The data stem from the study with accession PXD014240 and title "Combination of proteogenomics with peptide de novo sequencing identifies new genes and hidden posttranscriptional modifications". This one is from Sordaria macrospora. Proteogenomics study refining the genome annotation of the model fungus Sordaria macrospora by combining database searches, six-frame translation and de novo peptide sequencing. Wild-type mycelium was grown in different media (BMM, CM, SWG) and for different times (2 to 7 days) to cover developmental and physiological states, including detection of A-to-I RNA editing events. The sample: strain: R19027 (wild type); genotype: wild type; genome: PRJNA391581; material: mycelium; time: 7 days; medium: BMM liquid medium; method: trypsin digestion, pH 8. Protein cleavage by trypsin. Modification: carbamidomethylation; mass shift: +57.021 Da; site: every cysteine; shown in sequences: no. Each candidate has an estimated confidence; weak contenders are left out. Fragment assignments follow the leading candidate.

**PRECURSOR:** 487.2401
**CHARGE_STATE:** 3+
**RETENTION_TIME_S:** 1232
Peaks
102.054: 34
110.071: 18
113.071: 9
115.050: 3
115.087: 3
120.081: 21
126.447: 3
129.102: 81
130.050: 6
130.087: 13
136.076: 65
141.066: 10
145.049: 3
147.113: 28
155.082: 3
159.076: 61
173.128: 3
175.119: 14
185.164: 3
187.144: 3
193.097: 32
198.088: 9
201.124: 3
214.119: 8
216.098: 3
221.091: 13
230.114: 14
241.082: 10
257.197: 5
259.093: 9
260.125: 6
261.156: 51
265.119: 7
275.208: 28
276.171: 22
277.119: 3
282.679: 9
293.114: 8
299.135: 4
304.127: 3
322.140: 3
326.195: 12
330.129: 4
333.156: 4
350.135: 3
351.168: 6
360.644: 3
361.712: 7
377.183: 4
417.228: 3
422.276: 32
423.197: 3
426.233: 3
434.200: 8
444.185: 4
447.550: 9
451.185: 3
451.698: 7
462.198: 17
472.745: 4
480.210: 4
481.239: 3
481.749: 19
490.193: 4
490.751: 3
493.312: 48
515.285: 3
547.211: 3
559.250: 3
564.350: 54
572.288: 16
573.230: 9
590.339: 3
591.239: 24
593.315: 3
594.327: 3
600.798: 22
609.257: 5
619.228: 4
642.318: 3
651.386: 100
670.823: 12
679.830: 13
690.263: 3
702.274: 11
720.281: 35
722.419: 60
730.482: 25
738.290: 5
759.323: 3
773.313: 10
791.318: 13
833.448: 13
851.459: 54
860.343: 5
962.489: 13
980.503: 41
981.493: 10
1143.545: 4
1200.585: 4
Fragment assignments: 102.054 (E immonium), 120.081 (F immonium), 129.102 (y1-H2O), 130.087 (y1-NH3), 136.076 (Y immonium), 141.066 (b2-H2O), 147.113 (y1), 159.076 (b2), 193.097 (int(GY-CO)), 198.088 (int(GTG-H2O)), 216.098 (int(GTG)), 221.091 (int(GY)), 230.114 (int(ASA)), 241.082 (int(EE-H2O)), 257.197 (y2-H2O), 259.093 (int(EE)), 260.125 (b3), 265.119 (int(YE-CO)), 275.208 (y2), 276.171 (int(FK)), 282.679 (y5++), 293.114 (int(YE)), 299.135 (b4-H2O), 304.127 (int(TGY-H2O)), 322.140 (int(TGY)), 326.195 (y6++), 330.129 (int(EEA)), 350.135 (int(GYE)), 361.712 (y7++), 377.183 (int(SAAF)), 417.228 (y8-H2O++), 422.276 (y3), 426.233 (y8++), 451.185 (int(TGYE)), 462.198 (b5-H2O), 480.210 (b5), 481.239 (prec-H2O+++), 481.749 (y9-H2O++), 490.751 (y9++), 493.312 (y4), 564.350 (y5), 572.288 (y10++), 591.239 (b6-H2O), 600.798 (y11++), 609.257 (b6), 642.318 (y12-H2O++), 651.386 (y6), 670.823 (y13-H2O++), 679.830 (y13++), 720.281 (b7-H2O), 722.419 (y7), 738.290 (b7), 791.318 (b8-H2O), 833.448 (y8-H2O), 851.459 (y8), 962.489 (y9-H2O), 980.503 (y9), 1200.585 (y11)
Call: TGTGYEEASAAFKK
ID confidence: very strong
Modifications: none | Formula: C64H98N16O23 | Precursor mass error: -0.4 ppm | Explained intensity: 80% | Cleavages seen: 13 of 13 | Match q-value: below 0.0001 | Source protein: TOM70 protein (SMACR_07824, A0A8S8ZQ78) | Organism: Sordaria macrospora | Precursor neutral mass: 1458.698 Da | Order not fixed by the main ion series: none